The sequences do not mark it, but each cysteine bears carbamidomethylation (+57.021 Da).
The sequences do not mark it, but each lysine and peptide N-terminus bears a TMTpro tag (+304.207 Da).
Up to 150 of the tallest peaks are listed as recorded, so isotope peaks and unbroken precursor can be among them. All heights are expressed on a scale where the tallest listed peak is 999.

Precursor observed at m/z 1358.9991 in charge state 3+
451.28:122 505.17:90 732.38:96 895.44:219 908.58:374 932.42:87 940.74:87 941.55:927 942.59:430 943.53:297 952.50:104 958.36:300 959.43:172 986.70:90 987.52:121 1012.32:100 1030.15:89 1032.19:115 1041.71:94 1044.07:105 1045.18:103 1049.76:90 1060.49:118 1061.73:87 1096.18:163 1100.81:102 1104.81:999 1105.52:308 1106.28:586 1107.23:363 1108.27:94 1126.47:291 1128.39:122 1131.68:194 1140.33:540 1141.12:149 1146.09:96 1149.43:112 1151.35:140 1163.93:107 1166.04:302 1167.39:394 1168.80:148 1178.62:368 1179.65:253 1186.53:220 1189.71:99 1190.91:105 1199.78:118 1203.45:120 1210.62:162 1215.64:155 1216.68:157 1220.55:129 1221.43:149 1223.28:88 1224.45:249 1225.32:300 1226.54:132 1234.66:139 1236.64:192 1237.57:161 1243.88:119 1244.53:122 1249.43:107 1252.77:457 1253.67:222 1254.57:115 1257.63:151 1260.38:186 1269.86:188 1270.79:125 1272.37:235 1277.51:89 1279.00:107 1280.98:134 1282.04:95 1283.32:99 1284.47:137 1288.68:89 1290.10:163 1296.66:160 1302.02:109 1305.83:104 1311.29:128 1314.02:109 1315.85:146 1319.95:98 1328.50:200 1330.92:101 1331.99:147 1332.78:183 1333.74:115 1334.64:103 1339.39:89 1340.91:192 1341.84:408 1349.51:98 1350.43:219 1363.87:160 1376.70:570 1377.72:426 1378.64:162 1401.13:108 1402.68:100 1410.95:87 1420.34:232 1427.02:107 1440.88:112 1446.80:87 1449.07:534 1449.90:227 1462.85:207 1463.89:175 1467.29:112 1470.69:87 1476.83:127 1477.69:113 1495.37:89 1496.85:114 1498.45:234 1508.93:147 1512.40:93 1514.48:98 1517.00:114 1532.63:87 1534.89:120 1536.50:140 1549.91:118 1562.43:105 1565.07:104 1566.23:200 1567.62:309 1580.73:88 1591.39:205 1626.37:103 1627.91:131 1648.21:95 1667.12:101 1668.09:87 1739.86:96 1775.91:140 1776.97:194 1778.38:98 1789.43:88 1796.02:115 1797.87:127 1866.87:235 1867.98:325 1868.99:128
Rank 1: GPASDYGPEPTPPGPAAPAGTDTTSQLSYEN(deam)YEK (weak); else GPASDYGPEPTPPGPAAPAGTDTTSQ(deam)LSYENYEK (very weak); else GPASDYGPEPTPPGPAAPAGTDTTSQLSYENYEK picked at isotope +1 (very weak)
Explained peaks for the first candidate: 1104.81 -> y17++, 1376.70 -> b11, 1140.33 -> y18++, 1449.07 -> y25++, 1377.72 -> b11 13C, 1178.62 -> b9, 1867.98 -> b17 13C, 1179.65 -> b9 13C, 1866.87 -> b17, 895.44 -> b6, 1350.43 -> y23++, 1257.63 -> b10-H2O, 1627.91 -> b14, 451.28 -> y1, 987.52 -> y5, 1796.02 -> b16, 1562.43 -> y27++, 952.50 -> b7, 732.38 -> b5

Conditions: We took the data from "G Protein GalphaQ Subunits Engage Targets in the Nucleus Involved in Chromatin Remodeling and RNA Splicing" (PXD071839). organism=Homo sapiens. The protease here was trypsin. Instrument used: Orbitrap Fusion. Fragmentation used: CID. Fragment m/z values are accurate only to about 0.5.